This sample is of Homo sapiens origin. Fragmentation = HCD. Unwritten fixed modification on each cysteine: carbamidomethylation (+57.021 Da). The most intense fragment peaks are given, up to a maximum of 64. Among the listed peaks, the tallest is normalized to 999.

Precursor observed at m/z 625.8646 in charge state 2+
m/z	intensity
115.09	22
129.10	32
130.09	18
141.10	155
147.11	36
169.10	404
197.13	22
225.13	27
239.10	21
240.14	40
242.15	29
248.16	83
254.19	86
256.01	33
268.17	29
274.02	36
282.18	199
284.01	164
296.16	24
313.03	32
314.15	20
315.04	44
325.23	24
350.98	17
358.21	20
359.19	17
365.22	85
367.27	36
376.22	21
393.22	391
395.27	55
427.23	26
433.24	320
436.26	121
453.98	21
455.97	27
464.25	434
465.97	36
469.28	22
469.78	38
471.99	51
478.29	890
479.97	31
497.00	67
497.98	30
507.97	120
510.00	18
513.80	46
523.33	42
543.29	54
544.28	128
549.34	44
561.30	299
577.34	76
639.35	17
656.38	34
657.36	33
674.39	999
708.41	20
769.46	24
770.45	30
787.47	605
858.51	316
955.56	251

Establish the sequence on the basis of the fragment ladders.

The neutral mass is 1249.715 Da for the 2+ precursor at m/z 625.8646.

Take water plus a proton (19.018) as the start and read the y series from the C-terminus:
y1 147.11: +128.09 = K
y2 248.16: +101.05 = T
y3 376.22: +128.06 = Q
y4 433.24: +57.02 = G
y5 561.30: +128.06 = Q
y6 674.39: +113.09 = L/I
y7 787.47: +113.08 = L/I
y8 858.51: +71.04 = A
y9 955.56: +97.05 = P
Last y -> MH+ (whole peptide): 295.16 = a gap of unknown composition

b fragments, read from the N-terminus, starting with one proton (1.007):
b? 225.13: +224.12 = a gap of unknown composition
b? 296.16: +71.03 = A
b? 393.22: +97.06 = P
b? 464.25: +71.03 = A
b? 577.34: +113.09 = L/I

What the steps support is <gap 224.12>APALLQGQTK; they leave the rest open. Mass does not tell L from I, so L stands for either.

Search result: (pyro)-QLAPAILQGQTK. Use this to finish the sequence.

(pyro)-QL weighs 224.116, for the gap of 224.12.
The peptide's calculated mass is 1249.703 Da.

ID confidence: 0.99
Labelled peaks: 147.11 = y1 | 248.16 = y2 | 376.22 = y3 | 433.24 = y4 | 561.30 = y5 | 674.39 = y6 | 787.47 = y7 | 858.51 = y8 | 955.56 = y9 | 478.29 = y9^2 | 513.80 = y10^2 | 225.13 = b2 | 296.16 = b3 | 393.22 = b4 | 464.25 = b5 | 577.34 = b6 | 129.10 = y1-H2O | 130.09 = y1-NH3 | 358.21 = y3-H2O | 359.19 = y3-NH3 | 543.29 = y5-H2O | 544.28 = y5-NH3 | 656.38 = y6-H2O | 657.36 = y6-NH3 | 769.46 = y7-H2O | 770.45 = y7-NH3 | 469.28 = y9-H2O^2 | 469.78 = y9-NH3^2 | 197.13 = a2 | 268.17 = a3 | 365.22 = a4 | 436.26 = a5 | 549.34 = a6 | 141.10 = int(AP-CO) | 169.10 = int(AP) | 240.14 = int(APA) | 242.15 = int(LQ) | 282.18 = int(LAP) | 314.15 = int(QGQ) | 395.27 = int(PAIL) | 427.23 = int(LQGQ) | 523.33 = int(PAILQ)